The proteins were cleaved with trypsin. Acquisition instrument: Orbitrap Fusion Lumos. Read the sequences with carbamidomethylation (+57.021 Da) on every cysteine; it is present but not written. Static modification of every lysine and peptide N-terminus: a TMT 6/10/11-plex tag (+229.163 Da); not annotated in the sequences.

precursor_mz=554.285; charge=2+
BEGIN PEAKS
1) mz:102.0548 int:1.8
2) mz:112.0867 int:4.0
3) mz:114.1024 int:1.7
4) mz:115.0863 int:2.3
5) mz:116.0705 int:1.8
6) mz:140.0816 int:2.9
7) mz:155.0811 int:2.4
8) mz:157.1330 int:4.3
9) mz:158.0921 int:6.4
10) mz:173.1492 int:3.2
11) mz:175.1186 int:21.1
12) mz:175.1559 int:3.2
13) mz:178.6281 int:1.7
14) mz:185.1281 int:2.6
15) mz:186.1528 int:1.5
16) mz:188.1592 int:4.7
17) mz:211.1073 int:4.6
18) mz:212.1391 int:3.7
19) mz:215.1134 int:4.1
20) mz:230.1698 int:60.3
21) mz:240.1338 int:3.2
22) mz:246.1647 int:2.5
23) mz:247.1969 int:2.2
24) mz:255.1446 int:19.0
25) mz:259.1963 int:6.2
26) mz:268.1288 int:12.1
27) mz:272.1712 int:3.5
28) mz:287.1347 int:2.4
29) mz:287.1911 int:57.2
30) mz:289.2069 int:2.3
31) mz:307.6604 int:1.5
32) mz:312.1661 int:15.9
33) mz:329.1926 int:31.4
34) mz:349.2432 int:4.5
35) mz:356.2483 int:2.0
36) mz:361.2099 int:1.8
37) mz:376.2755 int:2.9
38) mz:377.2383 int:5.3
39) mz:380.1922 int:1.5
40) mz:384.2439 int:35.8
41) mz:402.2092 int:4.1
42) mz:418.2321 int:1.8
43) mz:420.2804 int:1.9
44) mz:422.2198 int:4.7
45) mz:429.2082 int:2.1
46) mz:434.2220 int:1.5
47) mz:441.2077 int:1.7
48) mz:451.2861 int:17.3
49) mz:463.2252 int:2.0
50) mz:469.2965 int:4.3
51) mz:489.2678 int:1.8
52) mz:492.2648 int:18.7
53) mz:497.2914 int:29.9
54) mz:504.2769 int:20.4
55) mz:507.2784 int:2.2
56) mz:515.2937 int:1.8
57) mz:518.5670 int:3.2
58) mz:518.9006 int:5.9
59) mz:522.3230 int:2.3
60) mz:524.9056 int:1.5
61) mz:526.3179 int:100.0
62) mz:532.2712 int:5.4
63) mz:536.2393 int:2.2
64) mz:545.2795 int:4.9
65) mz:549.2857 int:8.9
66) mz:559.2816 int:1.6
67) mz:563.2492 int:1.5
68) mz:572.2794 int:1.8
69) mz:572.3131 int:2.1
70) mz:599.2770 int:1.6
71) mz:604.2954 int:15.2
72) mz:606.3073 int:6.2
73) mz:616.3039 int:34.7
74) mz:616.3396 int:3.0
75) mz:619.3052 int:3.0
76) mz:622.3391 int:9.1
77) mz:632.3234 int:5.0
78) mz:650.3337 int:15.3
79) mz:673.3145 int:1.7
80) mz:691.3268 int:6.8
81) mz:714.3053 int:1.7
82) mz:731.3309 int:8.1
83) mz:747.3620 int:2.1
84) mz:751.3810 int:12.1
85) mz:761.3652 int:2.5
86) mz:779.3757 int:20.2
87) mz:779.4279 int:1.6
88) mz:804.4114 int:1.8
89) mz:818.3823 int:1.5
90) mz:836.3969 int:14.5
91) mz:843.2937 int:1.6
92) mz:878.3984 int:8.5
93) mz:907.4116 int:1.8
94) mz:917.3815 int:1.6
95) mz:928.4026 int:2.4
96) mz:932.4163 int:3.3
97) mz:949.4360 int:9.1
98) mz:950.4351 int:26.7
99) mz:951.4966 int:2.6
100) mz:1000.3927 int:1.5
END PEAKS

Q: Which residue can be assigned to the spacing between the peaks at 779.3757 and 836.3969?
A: The separation is 57.0212, consistent with glycine (G) at residue mass 57.0215.

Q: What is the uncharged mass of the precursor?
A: A neutral mass of 1106.555 Da follows from (m/z − 1.00728) × 2.

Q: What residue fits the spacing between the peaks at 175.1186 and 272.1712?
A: The interval measures 97.0526 and matches proline (P), residue mass 97.0528.

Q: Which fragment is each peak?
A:
y1: 175.12
y2: 272.17
y3: 329.19
y5: 559.28
y6: 616.30
y7: 731.33
b1: 377.24
b2: 492.26
b3: 549.29
b4: 650.33
b5: 779.38
b6: 836.40
y1-NH3: 158.09
y2-NH3: 255.14
y3-NH3: 312.17
y4-NH3: 441.21
y6-NH3: 599.28
y7-NH3: 714.31
b4-H2O: 632.32
b5-H2O: 761.37
b6-H2O: 818.38
a1: 349.24
a4: 622.34
a5: 751.38
parent-H2O(2+): 545.28
Imm-E: 102.05
Imm-R-NH3: 112.09
intact tag: 230.17

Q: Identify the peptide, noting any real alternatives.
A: FDGTEGPR
Chance of being right: 99%

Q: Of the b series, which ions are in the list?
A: b1, b2, b3, b4, b5 and b6.

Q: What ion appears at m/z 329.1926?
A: The ion y3 accounts for m/z 329.1926: the last 3 residues (GPR), charge 1+.

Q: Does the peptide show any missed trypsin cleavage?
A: Zero.

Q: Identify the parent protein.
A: La-related protein 1 (Larp1, Q6ZQ58), residues 343 to 350.